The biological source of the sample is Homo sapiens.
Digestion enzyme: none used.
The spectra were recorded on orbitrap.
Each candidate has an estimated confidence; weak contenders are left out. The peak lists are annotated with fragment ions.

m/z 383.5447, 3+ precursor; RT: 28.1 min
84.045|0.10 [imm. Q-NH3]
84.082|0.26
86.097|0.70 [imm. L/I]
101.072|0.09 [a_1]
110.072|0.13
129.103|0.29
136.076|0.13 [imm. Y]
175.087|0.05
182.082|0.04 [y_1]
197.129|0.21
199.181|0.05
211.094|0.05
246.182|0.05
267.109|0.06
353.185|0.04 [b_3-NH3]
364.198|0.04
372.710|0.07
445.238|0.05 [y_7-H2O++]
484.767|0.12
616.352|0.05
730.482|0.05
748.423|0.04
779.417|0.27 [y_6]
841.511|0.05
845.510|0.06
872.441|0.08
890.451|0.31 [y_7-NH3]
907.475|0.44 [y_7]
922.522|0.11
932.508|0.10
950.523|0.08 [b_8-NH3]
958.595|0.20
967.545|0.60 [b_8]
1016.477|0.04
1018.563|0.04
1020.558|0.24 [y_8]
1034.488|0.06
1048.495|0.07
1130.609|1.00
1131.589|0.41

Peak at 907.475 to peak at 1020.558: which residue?
Subtraction gives 113.083, which matches the residue mass of leucine or isoleucine (L/I) (113.084).

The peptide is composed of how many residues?
9 residues.

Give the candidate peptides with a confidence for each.
QLQTRRPSY
Reliability: 0.99
Lower-ranked matches: none